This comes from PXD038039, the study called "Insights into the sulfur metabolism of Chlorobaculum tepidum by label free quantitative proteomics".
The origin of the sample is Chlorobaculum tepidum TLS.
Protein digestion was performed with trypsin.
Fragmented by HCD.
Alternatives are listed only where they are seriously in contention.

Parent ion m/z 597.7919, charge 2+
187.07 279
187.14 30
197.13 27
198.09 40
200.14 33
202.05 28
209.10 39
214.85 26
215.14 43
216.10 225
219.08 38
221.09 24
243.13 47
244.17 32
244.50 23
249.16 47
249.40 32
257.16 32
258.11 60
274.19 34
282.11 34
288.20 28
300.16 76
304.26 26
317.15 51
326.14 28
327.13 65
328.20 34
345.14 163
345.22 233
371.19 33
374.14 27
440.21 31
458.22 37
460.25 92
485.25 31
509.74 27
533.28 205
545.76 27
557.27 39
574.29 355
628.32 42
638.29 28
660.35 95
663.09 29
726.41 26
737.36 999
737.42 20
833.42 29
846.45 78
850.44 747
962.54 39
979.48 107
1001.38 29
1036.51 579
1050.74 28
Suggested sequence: SAGELYNDAVR (99%)
PTMs: none | Error: +1.3 ppm | Explained intensity: 79% | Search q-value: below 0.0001 | Taxon: Chlorobaculum tepidum | Observed mass: 1193.569 Da | Residues the ladder does not order: S1-A2, V10-R11
Interpreted peaks: 187.07 int. GE, 198.09 b3-H2O, 215.14 int. EL-CO, 216.10 b3, 243.13 int. EL, 257.16 y2-NH3, 258.11 int. AGE, 274.19 y2, 300.16 int. GEL, 317.15 a4, 327.13 b4-H2O, 328.20 y3-NH3, 345.14 b4, 345.22 y3, 371.19 int. AGEL, 440.21 b5-H2O, 458.22 b5, 460.25 y4, 545.76 y10-NH3++, 557.27 y5-NH3, 574.29 y5, 737.36 y6, 833.42 y7-NH3, 850.44 y7, 979.48 y8, 1036.51 y9